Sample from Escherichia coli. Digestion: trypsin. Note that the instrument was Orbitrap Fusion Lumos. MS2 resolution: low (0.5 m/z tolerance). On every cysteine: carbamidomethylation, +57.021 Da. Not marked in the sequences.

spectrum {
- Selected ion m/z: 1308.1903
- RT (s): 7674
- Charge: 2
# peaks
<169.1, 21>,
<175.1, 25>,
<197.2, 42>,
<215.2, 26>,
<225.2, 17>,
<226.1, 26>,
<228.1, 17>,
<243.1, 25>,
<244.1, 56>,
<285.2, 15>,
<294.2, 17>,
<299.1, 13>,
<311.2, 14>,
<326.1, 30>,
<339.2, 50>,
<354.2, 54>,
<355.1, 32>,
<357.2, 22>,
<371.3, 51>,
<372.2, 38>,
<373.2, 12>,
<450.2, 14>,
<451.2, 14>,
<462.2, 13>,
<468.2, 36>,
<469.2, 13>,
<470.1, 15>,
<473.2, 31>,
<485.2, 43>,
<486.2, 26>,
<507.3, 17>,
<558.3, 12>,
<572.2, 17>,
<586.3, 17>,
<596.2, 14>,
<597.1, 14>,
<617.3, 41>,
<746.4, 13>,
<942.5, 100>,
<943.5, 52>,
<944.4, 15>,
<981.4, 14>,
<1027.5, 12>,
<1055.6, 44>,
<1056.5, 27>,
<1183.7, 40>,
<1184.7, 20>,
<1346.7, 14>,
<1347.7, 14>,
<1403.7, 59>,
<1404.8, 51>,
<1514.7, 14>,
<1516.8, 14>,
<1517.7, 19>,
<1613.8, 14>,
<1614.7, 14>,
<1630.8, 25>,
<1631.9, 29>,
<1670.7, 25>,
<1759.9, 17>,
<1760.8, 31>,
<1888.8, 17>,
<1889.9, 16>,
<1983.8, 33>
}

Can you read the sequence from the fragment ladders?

The uncharged mass of the precursor at m/z 1308.1903 (2+) is 2614.366 Da.

y series from the C-terminal end, starting value H2O + H+ (19.018):
y1 175.1: +156.1 = R
y3 371.3: +196.2 = possibly P + V (order not shown)
y4 470.1: +98.8 = V
y5 617.3: +147.2 = F
y6 746.4: +129.1 = E
y8 942.5: +196.1 = possibly P + V (order not shown)
y9 1055.6: +113.1 = L/I
y10 1183.7: +128.1 = K/Q
y11 1346.7: +163.0 = Y
y12 1403.7: +57.0 = G
y13 1516.8: +113.1 = L/I
y14 1630.8: +114.0 = N
y15 1759.9: +129.1 = E
y16 1888.8: +128.9 = E
Last y ion to MH+: 726.6 = residues not identified by this step

The b ladder begins at 1.007 (a proton) and is read from the N-terminus:
b2 243.1: +242.1 = possibly E + L/I, or K/Q + N (order not shown)
b3 357.2: +114.1 = N
b4 486.2: +129.0 = E

From b 486.2, y 1888.8 and the neutral mass: 241.4 = possibly K/Q + L/I (order not shown)

These singly charged ions give only part of the sequence: [gap 242.1]NE[gap 241.4]EENLGY(K/Q)L[gap 196.1]EFV[gap 196.2]R. L is written for L/I.

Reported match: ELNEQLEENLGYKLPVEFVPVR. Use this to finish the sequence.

- EL: calculated 242.127, observed 242.1
- QL: calculated 241.143, observed 241.4
- PV: calculated 196.121, observed 196.1
- PV: calculated 196.121, observed 196.2
The whole peptide comes to 2614.364 Da, against 2614.366 measured.

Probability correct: 99%
Fragment ions:
y8 942.5
y12 1403.7
y3-NH3 354.2
y8 isotope 943.5
y3 371.3
y12 isotope 1404.8
b3-H2O 339.2
y9 1055.6
y5 617.3
y10 1183.7
b4-H2O 468.2
y14 isotope 1631.9
y9 isotope 1056.5
b2-NH3 226.1
b4 486.2
a2 215.2
y1 175.1
y14 1630.8
b2 243.1
b3 357.2
y10 isotope 1184.7
a5 586.3
y15 1759.9
b2-H2O 225.2
y16 1888.8
y16 isotope 1889.9
y4 470.1
y14-NH3 1613.8
b5-NH3 597.1
y13 1516.8
y11 1346.7
y11 isotope 1347.7
y14-NH3 isotope 1614.7
b5-H2O 596.2
y6 746.4